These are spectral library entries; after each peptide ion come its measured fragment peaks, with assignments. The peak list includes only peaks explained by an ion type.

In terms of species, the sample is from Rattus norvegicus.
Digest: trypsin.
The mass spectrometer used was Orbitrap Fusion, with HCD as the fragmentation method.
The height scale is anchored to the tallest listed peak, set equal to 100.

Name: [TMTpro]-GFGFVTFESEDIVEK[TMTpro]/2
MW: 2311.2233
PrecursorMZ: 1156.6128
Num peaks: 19
120.081 19 F immonium
305.214 61 whole tag
362.236 26 b1
451.319 100 y1
481.309 9 a2
509.303 16 b2
566.325 20 b3
580.362 28 y2
679.430 21 y3
685.398 18 a4
713.393 40 b4
792.514 10 y4
812.462 20 b5
895.497 6 b6-H2O
907.537 6 y5
913.509 16 b6
1060.577 7 b7
1189.620 8 b8
1520.723 6 b11
Estimated probability: 0.99

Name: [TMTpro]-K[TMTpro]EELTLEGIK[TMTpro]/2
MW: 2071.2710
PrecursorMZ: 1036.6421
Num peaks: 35
305.214 36 whole tag
451.320 100 y1
564.404 15 y2
605.370 5 b5 2+
621.425 48 y3
661.911 7 b6 2+
709.521 7 a1
726.434 10 b7 2+
732.456 6 y4-H2O
737.516 32 b1
750.468 22 y4
754.943 17 b8 2+
838.563 7 a2
863.552 14 y5
866.559 20 b2
964.599 15 y6
967.605 6 a3
995.601 29 b3
1027.637 14 p-H2O 2+
1077.681 9 y7
1080.691 7 a4
1108.685 26 b4
1181.732 4 a5
1191.723 10 b5-H2O
1206.725 4 y8
1209.733 18 b5
1294.818 4 a6
1304.809 7 b6-H2O
1322.816 18 b6
1335.768 8 y9
1423.866 5 a7
1451.860 28 b7
1508.881 19 b8
1593.972 7 a9
1621.964 16 b9
Estimated probability: 0.99